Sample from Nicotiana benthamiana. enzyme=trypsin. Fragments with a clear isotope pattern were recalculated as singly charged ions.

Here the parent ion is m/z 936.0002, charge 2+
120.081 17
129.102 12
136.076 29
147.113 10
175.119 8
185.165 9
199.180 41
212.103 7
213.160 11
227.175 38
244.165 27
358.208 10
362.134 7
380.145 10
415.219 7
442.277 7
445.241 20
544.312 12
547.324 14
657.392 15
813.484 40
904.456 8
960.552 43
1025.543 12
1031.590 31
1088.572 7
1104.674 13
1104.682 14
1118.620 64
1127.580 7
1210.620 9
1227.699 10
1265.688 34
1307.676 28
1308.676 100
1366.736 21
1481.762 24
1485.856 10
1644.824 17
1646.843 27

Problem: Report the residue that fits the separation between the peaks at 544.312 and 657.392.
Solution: The interval measures 113.080 and matches leucine or isoleucine (L/I), residue mass 113.084.

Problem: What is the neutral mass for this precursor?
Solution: 1869.986 Da, found by subtracting 1.00728 from the m/z and multiplying the difference by 2.

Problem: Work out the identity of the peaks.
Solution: 1118.62 (y11), 960.55 (y9), 199.18 (a2), 813.48 (y8), 227.18 (b2), 1265.69 (y12), 1031.59 (y10), 136.08 (immonium Y), 244.17 (y2), 1481.76 (y14), 1366.74 (y13), 445.24 (y4), 1644.82 (y15), 120.08 (immonium F), 657.39 (y6), 544.31 (y5), 129.10 (y1-H2O), 213.16 (internal VI), 358.21 (y3), 380.15 (internal YDT), 147.11 (y1), 185.17 (internal VI-CO), 362.13 (internal YDT-H2O), 212.10 (internal NP)

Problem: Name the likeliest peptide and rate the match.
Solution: LLYDTFSAFGVIVSNPK
Conf.: 0.99
Not ruled out: none

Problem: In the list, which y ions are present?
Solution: y1, y2, y3, y4, y5, y6, y8, y9, y10, y11, y12, y13, y14 and y15.

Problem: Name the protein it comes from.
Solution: Splicing factor 3B subunit 4 (LOC104243595, A0A1U7YCY9, Nicotiana sylvestris), residues 127 to 143; number of other genes with the same peptide: 2.

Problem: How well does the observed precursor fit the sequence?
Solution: The deviation from the calculated m/z of 936.0011 is -1.0 ppm.

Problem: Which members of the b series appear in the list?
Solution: b2.